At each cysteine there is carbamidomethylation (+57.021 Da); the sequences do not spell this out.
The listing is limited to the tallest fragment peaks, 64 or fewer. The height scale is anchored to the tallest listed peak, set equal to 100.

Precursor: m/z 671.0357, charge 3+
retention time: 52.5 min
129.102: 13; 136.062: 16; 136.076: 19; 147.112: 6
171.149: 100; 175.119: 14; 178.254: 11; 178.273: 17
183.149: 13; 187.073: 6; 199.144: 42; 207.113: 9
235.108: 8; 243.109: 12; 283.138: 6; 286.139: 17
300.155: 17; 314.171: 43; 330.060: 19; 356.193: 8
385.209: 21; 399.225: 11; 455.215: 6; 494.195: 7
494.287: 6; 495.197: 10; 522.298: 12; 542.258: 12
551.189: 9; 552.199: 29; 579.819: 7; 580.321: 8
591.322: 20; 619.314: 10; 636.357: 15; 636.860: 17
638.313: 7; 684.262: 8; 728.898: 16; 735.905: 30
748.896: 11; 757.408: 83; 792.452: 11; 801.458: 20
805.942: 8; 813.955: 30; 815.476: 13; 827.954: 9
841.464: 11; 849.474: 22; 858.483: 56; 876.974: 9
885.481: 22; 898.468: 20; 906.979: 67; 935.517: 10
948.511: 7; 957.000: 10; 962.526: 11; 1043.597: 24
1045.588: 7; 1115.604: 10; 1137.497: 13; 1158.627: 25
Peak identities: a2 (171.149); y1 (175.119); internal DA (187.073); b2 (199.144); internal GNA (243.109); internal VDA (286.139); internal DAL (300.155); b3 (314.171); internal ALGN (356.193); b4 (385.209); internal VDAL (399.225); y10^2+ (522.298); y11^2+ (579.819); y11^2+ 13C (580.321); y5 (591.322); y12^2+ (636.357); y12^2+ 13C (636.860); y14^2+ (728.898); y15-NH3^2+ (748.896); y15^2+ (757.408); y7 (801.458); y16^2+ (813.955); y17^2+ (849.474); y8 (858.483); y18-NH3^2+ (898.468); y18^2+ (906.979); y10 (1043.597); y11 (1158.627)
Leading candidate: VVDALGNAIDGKGPIGSK(carb)TR [leaning]
Observed mass: 2010.085 Da

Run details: The sample material stems from Mus musculus. Experimental condition: material: liver; time: adult; extract: 80S ribosome (monosome) proteins. Protein digestion was performed with trypsin. Instrument = Orbitrap Fusion Lumos; fragmentation = HCD.